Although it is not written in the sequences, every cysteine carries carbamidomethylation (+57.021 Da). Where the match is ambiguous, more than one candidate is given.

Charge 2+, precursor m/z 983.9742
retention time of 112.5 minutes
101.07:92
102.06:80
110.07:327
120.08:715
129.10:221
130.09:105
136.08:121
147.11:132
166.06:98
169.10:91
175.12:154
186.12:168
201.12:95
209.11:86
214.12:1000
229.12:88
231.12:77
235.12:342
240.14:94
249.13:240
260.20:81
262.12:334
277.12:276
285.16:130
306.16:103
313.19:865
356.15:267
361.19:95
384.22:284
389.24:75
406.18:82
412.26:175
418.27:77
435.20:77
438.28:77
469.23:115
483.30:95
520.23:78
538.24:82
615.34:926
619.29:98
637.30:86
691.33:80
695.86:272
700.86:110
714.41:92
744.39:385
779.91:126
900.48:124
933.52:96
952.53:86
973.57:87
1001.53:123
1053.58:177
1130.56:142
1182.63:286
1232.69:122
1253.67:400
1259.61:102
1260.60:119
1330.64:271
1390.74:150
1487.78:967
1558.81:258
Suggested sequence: EFFNVAEETGEVPEEIK [0.99]
PTMs: none
Formula: C88H131N19O32
Error: +6.7 ppm
Backbone bonds with an ion: 12 of 16
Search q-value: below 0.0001
From protein: Mitochondrial 54S ribosomal protein YmL8 (MRPL8, Q59RQ4)
Species: Candida albicans
Peak identities: 102.06 is a1 | 120.08 is imm F | 129.10 is y1-18 | 130.09 is y1-17 | 147.11 is y1 | 249.13 is a2 | 260.20 is y2 | 277.12 is b2 | 285.16 is internal NVA | 356.15 is internal PEE | 361.19 is internal FNV | 389.24 is y3 | 406.18 is b3-18 | 469.23 is internal PEEI | 520.23 is b4-18 | 538.24 is b4 | 615.34 is y5 | 619.29 is b5-18 | 637.30 is b5 | 714.41 is y6 | 900.48 is y8 | 1001.53 is y9 | 1130.56 is y10 | 1259.61 is y11 | 1260.60 is y11 13C | 1330.64 is y12

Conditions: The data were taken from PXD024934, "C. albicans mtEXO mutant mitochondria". Organism(s): Candida albicans. Recorded for this sample: material: isolated mitochondria; extract: FASP trypsin digest. Cleavage enzyme: trypsin. Acquisition: HCD on LTQ Orbitrap Elite.